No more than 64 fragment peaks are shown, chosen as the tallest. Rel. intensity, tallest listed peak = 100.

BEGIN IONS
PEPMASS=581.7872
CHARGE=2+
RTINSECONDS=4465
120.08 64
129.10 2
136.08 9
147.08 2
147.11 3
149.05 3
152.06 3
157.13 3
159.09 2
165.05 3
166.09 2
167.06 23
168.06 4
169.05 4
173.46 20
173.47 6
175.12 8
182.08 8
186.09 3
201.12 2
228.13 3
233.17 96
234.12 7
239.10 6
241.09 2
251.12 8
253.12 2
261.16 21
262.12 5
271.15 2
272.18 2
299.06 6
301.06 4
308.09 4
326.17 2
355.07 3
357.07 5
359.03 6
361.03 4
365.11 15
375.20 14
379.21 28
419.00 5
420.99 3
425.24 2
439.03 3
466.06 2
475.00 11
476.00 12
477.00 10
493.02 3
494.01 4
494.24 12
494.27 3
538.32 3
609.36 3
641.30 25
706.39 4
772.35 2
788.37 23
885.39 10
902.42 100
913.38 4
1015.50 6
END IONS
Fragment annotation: y1+ +R (175.12), y3+ +GF (379.21), y4+ +D (494.24), y5+ +F (641.30), y6+ +F (788.37), y7+ +N (902.42), y8+ +I (1015.50), b2+ +FI (261.16), b3+ +N (375.20), y7-NH3+ (885.39), a2+ (233.17), internal-IN (228.13), internal-NF-CO (234.12), internal-NF (262.12), imm F (120.08)
Rank 1: FINFFDGFR
Confidence: toss-up, 50%
Close rivals: FLNFFDGFR, toss-up, 50%

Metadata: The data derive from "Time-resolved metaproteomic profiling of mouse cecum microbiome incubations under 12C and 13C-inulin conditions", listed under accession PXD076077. Enzyme: trypsin. Spectra were recorded on Orbitrap Fusion using HCD fragmentation.